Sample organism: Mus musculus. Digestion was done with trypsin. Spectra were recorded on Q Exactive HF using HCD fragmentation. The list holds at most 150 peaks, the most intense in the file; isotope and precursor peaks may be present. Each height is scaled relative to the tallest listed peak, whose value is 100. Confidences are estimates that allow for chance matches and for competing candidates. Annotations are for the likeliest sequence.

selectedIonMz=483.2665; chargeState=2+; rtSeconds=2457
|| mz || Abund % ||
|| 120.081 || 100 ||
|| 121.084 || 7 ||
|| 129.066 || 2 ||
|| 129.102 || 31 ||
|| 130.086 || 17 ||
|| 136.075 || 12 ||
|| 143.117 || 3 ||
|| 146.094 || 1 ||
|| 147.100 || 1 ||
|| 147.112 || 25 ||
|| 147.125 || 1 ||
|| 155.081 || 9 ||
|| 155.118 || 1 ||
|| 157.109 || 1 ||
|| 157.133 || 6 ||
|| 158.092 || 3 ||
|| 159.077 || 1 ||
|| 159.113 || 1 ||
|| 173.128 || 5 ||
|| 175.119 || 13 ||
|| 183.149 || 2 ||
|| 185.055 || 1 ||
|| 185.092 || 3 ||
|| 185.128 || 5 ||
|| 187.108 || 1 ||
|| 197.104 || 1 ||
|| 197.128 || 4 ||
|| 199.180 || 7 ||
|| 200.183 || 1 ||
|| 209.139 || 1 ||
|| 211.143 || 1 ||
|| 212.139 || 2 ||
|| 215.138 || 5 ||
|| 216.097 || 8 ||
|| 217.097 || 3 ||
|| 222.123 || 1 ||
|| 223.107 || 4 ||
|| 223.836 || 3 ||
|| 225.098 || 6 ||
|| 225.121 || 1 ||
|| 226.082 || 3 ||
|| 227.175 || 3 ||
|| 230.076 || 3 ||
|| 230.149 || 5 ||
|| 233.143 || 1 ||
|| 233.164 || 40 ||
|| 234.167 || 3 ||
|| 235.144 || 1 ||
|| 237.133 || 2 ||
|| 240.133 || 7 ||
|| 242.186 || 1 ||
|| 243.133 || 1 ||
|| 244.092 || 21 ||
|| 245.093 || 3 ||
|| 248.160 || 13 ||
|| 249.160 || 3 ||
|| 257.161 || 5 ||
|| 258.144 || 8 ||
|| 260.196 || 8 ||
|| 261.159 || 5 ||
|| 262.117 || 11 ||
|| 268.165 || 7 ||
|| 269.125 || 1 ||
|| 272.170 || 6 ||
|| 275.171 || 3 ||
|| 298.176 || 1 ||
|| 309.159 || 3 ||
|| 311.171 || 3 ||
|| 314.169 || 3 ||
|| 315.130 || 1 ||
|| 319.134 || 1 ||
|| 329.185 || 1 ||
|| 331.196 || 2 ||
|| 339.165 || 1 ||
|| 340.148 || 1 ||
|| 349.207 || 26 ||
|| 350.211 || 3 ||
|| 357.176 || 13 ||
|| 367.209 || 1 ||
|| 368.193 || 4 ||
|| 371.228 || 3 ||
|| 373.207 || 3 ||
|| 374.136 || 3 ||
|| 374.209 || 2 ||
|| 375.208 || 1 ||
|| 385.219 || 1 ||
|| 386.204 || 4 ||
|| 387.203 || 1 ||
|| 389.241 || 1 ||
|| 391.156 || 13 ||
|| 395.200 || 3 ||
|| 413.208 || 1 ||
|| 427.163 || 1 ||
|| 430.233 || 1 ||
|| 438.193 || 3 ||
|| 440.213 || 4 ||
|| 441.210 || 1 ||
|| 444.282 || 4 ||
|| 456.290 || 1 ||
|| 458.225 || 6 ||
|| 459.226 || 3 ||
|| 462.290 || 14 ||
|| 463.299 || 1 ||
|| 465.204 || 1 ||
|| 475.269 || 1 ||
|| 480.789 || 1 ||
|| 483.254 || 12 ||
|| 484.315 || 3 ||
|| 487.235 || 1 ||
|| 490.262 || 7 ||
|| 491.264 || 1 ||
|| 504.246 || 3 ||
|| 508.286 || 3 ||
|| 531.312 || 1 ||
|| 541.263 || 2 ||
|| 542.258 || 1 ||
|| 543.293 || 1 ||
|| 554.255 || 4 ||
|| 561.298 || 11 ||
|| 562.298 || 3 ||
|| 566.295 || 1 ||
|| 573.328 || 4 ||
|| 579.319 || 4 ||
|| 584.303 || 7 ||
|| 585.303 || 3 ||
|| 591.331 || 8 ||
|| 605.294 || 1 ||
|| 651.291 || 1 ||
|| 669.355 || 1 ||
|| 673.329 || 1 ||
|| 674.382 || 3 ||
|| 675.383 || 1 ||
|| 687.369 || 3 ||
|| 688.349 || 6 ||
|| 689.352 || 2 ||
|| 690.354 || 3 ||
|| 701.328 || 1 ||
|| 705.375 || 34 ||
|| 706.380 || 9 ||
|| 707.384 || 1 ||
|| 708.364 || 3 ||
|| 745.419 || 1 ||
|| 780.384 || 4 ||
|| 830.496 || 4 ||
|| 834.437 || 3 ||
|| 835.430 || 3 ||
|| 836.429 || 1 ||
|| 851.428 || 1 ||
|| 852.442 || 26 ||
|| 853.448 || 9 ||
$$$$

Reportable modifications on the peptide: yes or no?
No, none.

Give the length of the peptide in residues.
8 residues long.

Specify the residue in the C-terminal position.
K, that is, lysine.

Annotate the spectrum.
147.112 y1 | 248.160 y2 | 349.207 y3 | 462.290 y4 | 591.331 y5 | 705.375 y6 | 852.442 y7 | 261.159 b2 | 504.246 b4 | 129.102 y1-H2O | 130.086 y1-NH3 | 230.149 y2-H2O | 331.196 y3-H2O | 444.282 y4-H2O | 573.328 y5-H2O | 687.369 y6-H2O | 688.349 y6-NH3 | 834.437 y7-H2O | 233.164 a2 | 197.128 LT-H2O internal | 215.138 LT internal | 216.097 NE-CO internal | 225.121 EL-H2O internal | 226.082 NE-H2O internal | 243.133 EL internal | 244.092 NE internal | 262.117 FN internal | 339.165 NEL-H2O internal | 357.176 NEL internal | 391.156 FNE internal | 458.225 NELT internal | 120.081 immonium F | 121.084 immonium F isotope | 234.167 a2 isotope | 245.093 NE internal isotope | 350.211 y3 isotope | 459.226 NELT internal isotope | 689.352 y6-NH3 isotope | 706.380 y6 isotope | 707.384 y6 2nd isotope | 853.448 y7 isotope

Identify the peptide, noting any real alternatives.
  IFNELTTK, probability 99%

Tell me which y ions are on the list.
y1, y2, y3, y4, y5, y6 and y7.